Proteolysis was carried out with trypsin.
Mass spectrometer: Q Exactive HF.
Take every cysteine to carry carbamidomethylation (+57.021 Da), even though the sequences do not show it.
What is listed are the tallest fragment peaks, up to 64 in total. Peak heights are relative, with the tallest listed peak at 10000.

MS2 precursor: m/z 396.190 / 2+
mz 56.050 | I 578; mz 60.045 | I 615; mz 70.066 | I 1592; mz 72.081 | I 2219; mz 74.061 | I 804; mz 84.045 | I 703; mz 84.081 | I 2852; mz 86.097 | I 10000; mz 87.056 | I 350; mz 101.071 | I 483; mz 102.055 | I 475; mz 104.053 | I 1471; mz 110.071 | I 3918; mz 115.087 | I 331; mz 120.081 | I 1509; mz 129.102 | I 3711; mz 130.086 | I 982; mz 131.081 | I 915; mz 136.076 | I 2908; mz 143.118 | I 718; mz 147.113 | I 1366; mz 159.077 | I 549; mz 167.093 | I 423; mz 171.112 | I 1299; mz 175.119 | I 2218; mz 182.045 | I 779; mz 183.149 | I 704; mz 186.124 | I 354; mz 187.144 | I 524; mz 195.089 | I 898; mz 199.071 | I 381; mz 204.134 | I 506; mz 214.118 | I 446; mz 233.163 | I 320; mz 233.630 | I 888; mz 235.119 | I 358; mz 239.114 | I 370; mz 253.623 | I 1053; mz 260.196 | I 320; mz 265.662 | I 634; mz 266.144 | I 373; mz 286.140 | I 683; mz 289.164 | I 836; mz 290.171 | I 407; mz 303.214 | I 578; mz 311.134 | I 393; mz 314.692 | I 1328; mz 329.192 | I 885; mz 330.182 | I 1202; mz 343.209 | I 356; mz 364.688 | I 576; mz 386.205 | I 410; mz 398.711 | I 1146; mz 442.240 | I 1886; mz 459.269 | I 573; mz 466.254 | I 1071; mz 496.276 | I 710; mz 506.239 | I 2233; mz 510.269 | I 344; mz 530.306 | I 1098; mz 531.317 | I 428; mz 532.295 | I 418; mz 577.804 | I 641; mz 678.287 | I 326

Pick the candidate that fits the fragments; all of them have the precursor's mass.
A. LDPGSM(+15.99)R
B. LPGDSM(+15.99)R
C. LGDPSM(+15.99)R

It's C: LGDPSM(+15.99)R. Matched b and y ion counts: 2 for A, 2 for B and 7 for C.

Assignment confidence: 0.90
Explained peaks: S immonium at 60.045; P immonium at 70.066; L/I immonium at 86.097; M immonium at 104.053; a2 at 143.118; b2 at 171.112; y1 at 175.119; y4++ at 253.623; b3 at 286.140; y5++ at 311.134; y4-CH4SO at 442.240; y4 at 506.239; y6 at 678.287